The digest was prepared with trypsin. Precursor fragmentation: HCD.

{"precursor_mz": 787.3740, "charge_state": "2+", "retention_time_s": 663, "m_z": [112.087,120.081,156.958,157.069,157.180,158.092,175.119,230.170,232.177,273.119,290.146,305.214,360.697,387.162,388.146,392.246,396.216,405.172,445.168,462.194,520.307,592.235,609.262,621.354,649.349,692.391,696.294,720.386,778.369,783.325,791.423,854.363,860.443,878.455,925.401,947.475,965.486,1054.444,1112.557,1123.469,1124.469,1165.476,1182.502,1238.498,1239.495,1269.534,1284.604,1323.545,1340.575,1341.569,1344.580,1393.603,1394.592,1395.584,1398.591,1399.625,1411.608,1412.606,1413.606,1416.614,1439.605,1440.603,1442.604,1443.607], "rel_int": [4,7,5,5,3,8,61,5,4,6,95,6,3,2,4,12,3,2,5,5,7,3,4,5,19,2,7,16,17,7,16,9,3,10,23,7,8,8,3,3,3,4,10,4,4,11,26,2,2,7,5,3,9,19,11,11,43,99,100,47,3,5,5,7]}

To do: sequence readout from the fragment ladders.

The precursor at m/z 787.3740 with charge 2+ has a neutral mass of 1572.733 Da.

In the y series, reading runs from the C-terminus and begins at water plus a proton (19.018):
y1 175.119: +156.101 = R
y2 290.146: +115.027 = D
y3 405.172: +115.026 = D
y4 462.194: +57.022 = G
y5 609.262: +147.068 = F
y6 696.294: +87.032 = S
y7 783.325: +87.031 = S
y8 854.363: +71.038 = A
y9 925.401: +71.038 = A
y10 1054.444: +129.043 = E
y11 1182.502: +128.058 = Q
Beyond the last y ion, up to the whole peptide (MH+): 391.24 = S with the terminal +304.21

The b series is read from the N-terminus and starts from a proton (1.007):
b1 392.246: +391.239 = S with the terminal +304.21
b2 520.307: +128.061 = Q
b3 649.349: +129.042 = E
b4 720.386: +71.037 = A
b5 791.423: +71.037 = A
b6 878.455: +87.032 = S
b7 965.486: +87.031 = S
b8 1112.557: +147.071 = F
b10 1284.604: +172.047 = tentatively D + G, order unknown
b11 1399.625: +115.021 = D
Gap from the last b ion to MH+ - H2O: 156.11 = R

The matched peptide is [+304.2071]-SQEAASSFGDDR, calculated mass 1572.734 Da.

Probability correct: 0.99
Identified fragments: 112.087 R-17 immonium, 120.081 F immonium, 158.092 y1-17, 175.119 y1, 273.119 y2-17, 290.146 y2, 305.214 whole tag, 387.162 y3-18, 388.146 y3-17, 392.246 b1, 405.172 y3, 445.168 y4-17, 462.194 y4, 520.307 b2, 592.235 y5-17, 609.262 y5, 621.354 a3, 649.349 b3, 692.391 a4, 696.294 y6, 720.386 b4, 778.369 prec-18^2, 783.325 y7, 791.423 b5, 854.363 y8, 860.443 b6-18, 878.455 b6, 925.401 y9, 947.475 b7-18, 965.486 b7, 1054.444 y10, 1112.557 b8, 1165.476 y11-17, 1182.502 y11, 1284.604 b10, 1399.625 b11